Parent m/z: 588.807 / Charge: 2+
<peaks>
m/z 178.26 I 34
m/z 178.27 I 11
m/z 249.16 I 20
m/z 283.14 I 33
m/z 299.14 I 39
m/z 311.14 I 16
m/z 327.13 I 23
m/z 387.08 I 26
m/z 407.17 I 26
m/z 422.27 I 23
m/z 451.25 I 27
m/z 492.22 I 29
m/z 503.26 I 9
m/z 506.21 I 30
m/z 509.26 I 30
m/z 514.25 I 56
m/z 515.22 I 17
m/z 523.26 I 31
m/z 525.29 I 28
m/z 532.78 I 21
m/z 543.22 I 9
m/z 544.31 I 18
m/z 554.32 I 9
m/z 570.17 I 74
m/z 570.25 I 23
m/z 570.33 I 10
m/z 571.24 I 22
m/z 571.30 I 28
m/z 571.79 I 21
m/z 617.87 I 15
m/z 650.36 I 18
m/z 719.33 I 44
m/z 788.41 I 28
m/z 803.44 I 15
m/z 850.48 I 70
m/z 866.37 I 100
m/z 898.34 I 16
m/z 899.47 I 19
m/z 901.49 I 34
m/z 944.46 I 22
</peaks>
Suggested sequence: YYTVRNFTL
Match confidence: 0.98
Molecular formula: C56H81N13O15
Calculated mass: 1175.5975 Da
Matched intensity: 23%
Bond coverage: 4 of 8
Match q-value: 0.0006
Measured neutral mass: 1175.599 Da
Ion assignments: 299.14 a2+ | 327.13 b2+ | 514.25 b8-H2O++ | 523.26 b8++ | 650.36 y5+ | 850.48 y7+ | 944.46 b7+

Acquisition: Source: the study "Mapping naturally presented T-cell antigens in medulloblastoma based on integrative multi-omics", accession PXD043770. Material from Homo sapiens was analysed. Experimental condition: material: brain tumor tissue; clinical group: medulloblastoma; extract: HLA class I immunoprecipitation (W6/32). There was no protease digestion in this experiment. Spectra were acquired by CID fragmentation; the instrument was Orbitrap Fusion Lumos.